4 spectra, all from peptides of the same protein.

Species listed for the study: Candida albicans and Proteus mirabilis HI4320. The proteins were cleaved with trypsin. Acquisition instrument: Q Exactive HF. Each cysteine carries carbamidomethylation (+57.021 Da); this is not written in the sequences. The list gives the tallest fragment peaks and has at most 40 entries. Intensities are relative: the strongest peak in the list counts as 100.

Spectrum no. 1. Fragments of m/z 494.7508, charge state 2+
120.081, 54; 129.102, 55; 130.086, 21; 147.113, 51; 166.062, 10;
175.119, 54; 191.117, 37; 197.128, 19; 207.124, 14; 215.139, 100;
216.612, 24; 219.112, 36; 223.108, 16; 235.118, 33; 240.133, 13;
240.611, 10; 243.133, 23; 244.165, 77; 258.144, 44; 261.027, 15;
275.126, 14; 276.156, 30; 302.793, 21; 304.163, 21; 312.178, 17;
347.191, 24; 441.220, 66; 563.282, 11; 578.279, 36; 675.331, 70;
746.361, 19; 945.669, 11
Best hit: ELAPHHER [near certain, 99%]
What each peak is: 175.119 = y1, 215.139 = a2, 243.133 = b2, 304.163 = y2, 441.220 = y3, 578.279 = y4, 675.331 = y5, 746.361 = y6

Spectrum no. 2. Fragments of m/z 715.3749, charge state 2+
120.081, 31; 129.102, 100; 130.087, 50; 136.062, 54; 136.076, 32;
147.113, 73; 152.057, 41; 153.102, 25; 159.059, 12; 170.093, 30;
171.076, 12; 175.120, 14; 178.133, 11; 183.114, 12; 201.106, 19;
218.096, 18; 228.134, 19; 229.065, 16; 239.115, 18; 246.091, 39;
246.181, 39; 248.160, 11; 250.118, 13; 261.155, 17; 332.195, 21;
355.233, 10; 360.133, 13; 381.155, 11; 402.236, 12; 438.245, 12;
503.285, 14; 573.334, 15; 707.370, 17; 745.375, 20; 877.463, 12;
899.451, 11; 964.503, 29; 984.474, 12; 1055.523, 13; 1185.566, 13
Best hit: LNTHSGIGFGAEVK [near certain, 99%]
What each peak is: 120.081 = imm(F), 129.102 = y1-H2O, 130.087 = y1-NH3, 147.113 = y1, 228.134 = b2, 246.181 = y2, 503.285 = y5, 707.370 = y7, 877.463 = y9, 964.503 = y10, 984.474 = b10, 1055.523 = b11, 1185.566 = y12-NH3

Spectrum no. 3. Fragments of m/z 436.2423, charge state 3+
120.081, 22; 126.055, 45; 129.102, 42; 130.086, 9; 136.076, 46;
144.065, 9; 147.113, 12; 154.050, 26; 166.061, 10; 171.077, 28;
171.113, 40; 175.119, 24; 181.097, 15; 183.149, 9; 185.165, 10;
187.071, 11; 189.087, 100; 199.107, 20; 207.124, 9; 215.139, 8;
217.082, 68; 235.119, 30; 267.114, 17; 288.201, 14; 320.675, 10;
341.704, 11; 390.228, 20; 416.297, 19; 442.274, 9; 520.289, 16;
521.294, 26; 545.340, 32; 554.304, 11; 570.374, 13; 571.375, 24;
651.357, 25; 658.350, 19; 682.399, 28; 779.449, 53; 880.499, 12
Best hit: SELPTPHEIRK [near certain, 99%]
What each peak is: 129.102 = y1-H2O, 130.086 = y1-NH3, 147.113 = y1, 189.087 = a2, 217.082 = b2, 341.704 = y5²⁺, 390.228 = y6²⁺, 416.297 = y3, 545.340 = y4, 682.399 = y5, 779.449 = y6, 880.499 = y7

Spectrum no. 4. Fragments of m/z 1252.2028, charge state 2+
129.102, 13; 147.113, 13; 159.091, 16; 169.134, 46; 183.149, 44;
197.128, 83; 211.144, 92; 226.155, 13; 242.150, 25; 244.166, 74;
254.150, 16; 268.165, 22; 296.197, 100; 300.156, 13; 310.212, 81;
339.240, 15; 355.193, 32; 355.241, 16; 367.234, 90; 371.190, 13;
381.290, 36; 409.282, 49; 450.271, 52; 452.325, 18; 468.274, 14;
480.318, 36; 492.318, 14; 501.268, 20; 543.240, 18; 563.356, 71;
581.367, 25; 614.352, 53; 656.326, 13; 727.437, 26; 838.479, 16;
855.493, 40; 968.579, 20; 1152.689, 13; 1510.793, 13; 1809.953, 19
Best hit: LPVVATLGELNEDALIQILQEPK [near certain, 99%]
What each peak is: 129.102 = y1-H2O, 147.113 = y1, 169.134 = int. PV-CO, 183.149 = a2, 197.128 = int. PV, 211.144 = b2, 226.155 = y2-H2O, 242.150 = int. IQ, 244.166 = y2, 296.197 = int. PVV, 300.156 = int. LGE, 310.212 = b3, 355.193 = y3-H2O, 367.234 = int. PVVA, 371.190 = int. LQE, 409.282 = b4, 452.325 = a5, 480.318 = b5, 501.268 = y4, 563.356 = b6-H2O, 581.367 = b6, 614.352 = y5, 727.437 = y6, 855.493 = y7, 968.579 = y8, 1152.689 = y10, 1510.793 = y13, 1809.953 = y16

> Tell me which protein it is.
ATP-dependent Clp protease ATP-binding subunit ClpX (clpX, B4EU54, Proteus mirabilis).

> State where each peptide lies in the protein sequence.
ELAPHHER (54-61), SELPTPHEIRK (62-72), LNTHSGIGFGAEVK (262-275), LPVVATLGELNEDALIQILQEPK (308-330).

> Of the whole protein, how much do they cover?
They account for 56 of the protein's 423 residues (13%).